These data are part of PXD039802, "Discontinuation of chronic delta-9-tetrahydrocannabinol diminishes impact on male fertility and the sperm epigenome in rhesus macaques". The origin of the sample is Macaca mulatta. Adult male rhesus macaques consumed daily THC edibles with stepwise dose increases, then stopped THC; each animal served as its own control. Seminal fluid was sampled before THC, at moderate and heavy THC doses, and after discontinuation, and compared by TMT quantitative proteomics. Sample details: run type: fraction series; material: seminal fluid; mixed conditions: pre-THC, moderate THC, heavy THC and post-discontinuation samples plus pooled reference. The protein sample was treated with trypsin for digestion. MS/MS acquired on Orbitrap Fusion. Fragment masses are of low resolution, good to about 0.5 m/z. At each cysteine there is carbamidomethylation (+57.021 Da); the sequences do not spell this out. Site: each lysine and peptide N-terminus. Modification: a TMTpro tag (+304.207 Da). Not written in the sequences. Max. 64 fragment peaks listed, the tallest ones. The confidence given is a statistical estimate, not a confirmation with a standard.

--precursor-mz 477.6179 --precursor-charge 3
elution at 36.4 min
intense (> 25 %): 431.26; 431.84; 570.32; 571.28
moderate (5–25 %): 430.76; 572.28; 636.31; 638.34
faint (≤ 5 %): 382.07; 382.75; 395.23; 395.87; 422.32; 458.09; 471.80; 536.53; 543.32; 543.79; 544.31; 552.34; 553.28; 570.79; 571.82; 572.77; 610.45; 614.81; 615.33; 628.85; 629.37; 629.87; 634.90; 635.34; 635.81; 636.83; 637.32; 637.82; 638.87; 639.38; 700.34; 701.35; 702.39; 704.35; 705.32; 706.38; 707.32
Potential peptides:
1. RVVSDPQGIR (confidence 90%)
Mods: only the fixed ones
Formula: C55[13C]7H108N18[15N]2O18
Bonds covered: 2 of 9
Protein match: Lysozyme C (LYZ, P30201)
Location: 116-125
Taxon: Macaca mulatta
Annotation: b5++ (431.26), y5 (570.32), b9++ (628.85)